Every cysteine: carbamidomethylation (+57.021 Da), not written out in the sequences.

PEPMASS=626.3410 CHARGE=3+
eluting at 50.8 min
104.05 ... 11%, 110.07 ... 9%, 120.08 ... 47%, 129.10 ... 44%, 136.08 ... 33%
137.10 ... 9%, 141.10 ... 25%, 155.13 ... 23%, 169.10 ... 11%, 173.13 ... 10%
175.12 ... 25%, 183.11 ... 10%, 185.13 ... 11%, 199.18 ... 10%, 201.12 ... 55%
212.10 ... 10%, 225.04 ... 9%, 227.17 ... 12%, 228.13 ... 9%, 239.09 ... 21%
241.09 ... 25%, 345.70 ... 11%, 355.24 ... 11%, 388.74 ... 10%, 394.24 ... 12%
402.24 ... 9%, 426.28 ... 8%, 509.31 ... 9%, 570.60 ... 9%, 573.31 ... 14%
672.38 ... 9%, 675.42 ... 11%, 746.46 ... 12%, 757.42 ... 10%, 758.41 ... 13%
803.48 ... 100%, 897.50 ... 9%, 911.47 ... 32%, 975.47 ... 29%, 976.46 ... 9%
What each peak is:
155.13  y1 +K(+8)
355.24  y3 +TV
426.28  y4 +A
573.31  y5 +M(ox)
672.38  y6 +V
975.47  y9 +GDM
228.13  b2 +LN
394.24  b3 +R(+10)
675.42  b6 +LPA
746.46  b7 +A
803.48  b8 +G
402.24  b8^2+
104.05  imm(M)
Possible peptides:
1) LNR(+10)LPAAGVGDMVM(ox)ATVK(+8) (98%)
PTMs: a heavy SILAC label on R3, oxidation on M14 and a heavy SILAC label on K18; Calculated mass: 1876.0029 Da; Backbone bonds with an ion: 11 of 17; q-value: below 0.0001; Organism: Homo sapiens

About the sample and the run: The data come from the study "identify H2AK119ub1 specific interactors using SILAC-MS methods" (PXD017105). The sample derives from Homo sapiens. Sample conditions: strain: HEK293T; material: nuclear extract pull-down; extract: mononucleosome pull-down, in-gel digest; bait: H2AK119ub1 mononucleosome and unmodified H2A mononucleosome mixed. Protein cleavage by trypsin. Acquired on Q Exactive with HCD.